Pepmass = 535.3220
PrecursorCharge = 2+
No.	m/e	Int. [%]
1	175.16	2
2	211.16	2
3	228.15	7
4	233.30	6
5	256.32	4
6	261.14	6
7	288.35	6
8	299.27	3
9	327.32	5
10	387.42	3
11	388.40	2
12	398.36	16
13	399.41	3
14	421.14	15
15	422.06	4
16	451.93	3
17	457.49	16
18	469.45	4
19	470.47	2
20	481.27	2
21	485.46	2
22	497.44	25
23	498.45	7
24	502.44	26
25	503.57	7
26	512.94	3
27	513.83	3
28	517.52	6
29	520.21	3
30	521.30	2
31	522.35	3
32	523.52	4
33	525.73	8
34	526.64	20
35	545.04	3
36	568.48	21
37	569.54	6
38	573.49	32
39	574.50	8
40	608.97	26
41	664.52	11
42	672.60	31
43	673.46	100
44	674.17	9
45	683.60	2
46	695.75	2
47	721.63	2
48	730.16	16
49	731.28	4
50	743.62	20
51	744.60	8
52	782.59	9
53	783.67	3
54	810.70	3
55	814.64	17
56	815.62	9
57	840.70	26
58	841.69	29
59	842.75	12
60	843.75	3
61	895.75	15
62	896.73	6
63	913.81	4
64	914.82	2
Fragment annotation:
175.16 → y1
288.35 → y2
387.42 → y3
502.44 → y4
573.49 → y5
672.60 → y6
743.62 → y7
814.64 → y8
913.81 → y9
457.49 → y9 2+
256.32 → b3
327.32 → b4
398.36 → b5
497.44 → b6
568.48 → b7
683.60 → b8
782.59 → b9
895.75 → b10
485.46 → y4-NH3
299.27 → a4
469.45 → a6
526.64 → precursor-H2O 2+
399.41 → b5 iso1
498.45 → b6 iso1
503.57 → y4 iso1
569.54 → b7 iso1
574.50 → y5 iso1
744.60 → y7 iso1
783.67 → b9 iso1
815.62 → y8 iso1
914.82 → y9 iso1
Sequences that fit:
1. GVVAAVADVLR	99%
Molecular formula: C47H84N14O14
Precursor error: +0.3 ppm
Matched intensity: 50%
Bonds covered: 9 of 10
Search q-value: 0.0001
Stretches of unproven order: G1-V2

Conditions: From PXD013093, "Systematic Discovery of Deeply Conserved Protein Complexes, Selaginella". Derived from Selaginella moellendorffii. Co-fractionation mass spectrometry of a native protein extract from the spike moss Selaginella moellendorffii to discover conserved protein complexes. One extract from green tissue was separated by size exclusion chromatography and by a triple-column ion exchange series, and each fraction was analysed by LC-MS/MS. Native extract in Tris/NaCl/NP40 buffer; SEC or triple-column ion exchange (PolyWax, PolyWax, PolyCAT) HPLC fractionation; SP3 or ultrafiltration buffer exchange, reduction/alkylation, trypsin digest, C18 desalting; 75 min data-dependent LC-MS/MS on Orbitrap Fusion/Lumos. Sample conditions: run type: fraction series; material: green tissue; extract: native protein extract, size exclusion chromatography; fraction: SEC fraction 20. The proteins had been digested by trypsin. Mass spectrometer used: Orbitrap Fusion Lumos. Fragment m/z values are accurate only to about 0.5.